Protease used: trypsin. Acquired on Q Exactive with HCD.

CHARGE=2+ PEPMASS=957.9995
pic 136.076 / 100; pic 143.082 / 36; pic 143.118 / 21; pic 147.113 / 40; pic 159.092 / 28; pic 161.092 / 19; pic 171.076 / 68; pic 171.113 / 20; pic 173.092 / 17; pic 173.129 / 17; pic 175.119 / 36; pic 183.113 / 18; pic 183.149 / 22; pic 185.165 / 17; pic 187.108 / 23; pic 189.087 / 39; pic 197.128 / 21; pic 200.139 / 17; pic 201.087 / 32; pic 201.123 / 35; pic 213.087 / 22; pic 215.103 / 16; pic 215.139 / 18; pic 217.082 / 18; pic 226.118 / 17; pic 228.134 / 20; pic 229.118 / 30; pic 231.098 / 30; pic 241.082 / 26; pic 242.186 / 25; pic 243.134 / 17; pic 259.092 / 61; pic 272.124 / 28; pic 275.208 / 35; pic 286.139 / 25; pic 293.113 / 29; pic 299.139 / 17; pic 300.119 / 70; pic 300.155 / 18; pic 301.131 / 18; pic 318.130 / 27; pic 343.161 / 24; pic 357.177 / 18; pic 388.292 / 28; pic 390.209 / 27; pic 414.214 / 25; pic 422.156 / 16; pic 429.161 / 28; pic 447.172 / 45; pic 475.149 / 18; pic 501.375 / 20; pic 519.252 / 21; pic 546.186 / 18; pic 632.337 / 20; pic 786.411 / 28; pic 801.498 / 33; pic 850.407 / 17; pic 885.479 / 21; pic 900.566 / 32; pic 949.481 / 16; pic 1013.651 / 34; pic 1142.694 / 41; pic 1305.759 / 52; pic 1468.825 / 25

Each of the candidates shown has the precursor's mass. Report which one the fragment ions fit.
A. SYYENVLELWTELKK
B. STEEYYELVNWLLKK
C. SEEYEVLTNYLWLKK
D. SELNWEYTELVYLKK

Option B, STEEYYELVNWLLKK. Per candidate, the matched b and y ions number 3 for A, 13 for B, 4 for C and 4 for D.

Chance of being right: 99%
Peak annotations:
147.113,y1
275.208,y2
388.292,y3
501.375,y4
801.498,y6
900.566,y7
1013.651,y8
1142.694,y9
1305.759,y10
1468.825,y11
189.087,b2
318.130,b3
447.172,b4
171.076,b2-H2O
300.119,b3-H2O
429.161,b4-H2O
161.092,a2
949.481,prec-NH3^2+
213.087,int(TE-H2O)
215.139,int(EL-CO)
231.098,int(TE)
241.082,int(EE-H2O)
242.186,int(LK)
243.134,int(EL)
259.092,int(EE)
293.113,int(EY)
301.131,int(NW)
414.214,int(NWL)
422.156,int(EEY)
136.076,immonium Y
159.092,immonium W